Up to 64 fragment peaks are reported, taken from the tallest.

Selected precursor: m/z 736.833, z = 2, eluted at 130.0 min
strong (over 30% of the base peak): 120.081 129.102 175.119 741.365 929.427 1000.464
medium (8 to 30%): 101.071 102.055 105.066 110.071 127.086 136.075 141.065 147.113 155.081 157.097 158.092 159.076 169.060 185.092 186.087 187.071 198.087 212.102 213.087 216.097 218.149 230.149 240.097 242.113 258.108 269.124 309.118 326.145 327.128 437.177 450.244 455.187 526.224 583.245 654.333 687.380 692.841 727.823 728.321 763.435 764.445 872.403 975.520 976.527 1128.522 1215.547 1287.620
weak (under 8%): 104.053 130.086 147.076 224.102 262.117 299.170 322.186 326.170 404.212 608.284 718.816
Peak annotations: 175.12 (y1 +R) | 322.19 (y2 +F) | 450.24 (y4 +GA) | 654.33 (y6 +GF) | 741.37 (y7 +S) | 872.40 (y8 +M) | 929.43 (y9 +G) | 1000.46 (y10 +A) | 1128.52 (y11 +Q) | 1215.55 (y12 +S) | 608.28 (y12++) | 187.07 (b2 +EG) | 258.11 (b3 +A) | 158.09 (y1-NH3) | 169.06 (b2-H2O) | 240.10 (b3-H2O) | 327.13 (b4-H2O) | 455.19 (b5-H2O) | 526.22 (b6-H2O) | 583.25 (b7-H2O) | 102.06 (a1) | 159.08 (a2) | 727.82 (parent-H2O++) | 728.32 (parent-NH3++) | 198.09 (int. SQ-H2O) | 216.10 (int. SQ) | 262.12 (int. GFG) | 101.07 (Imm-Q) | 104.05 (Imm-M) | 120.08 (Imm-F)
Suggested sequence: EGASQAGMSGFGAFR [0.99]
Modified residues: none; Calculated monoisotopic mass: 1471.6514 Da; Intensity explained: 61%; Protein match: Uncharacterized protein (Bma-clik-1, A0A7I4NMH9); Residues whose order the peaks leave open: E1-G2, G10-F11, G12-A13

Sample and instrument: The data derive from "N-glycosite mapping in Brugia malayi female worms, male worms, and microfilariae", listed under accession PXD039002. The sample comes from Brugia malayi. Sample conditions: material: whole worms; time: adult male; treatment: PNGase F deglycosylation in 18O water; extract: total tryptic peptides (no enrichment). Protein cleavage by trypsin. The spectra were recorded on Q Exactive.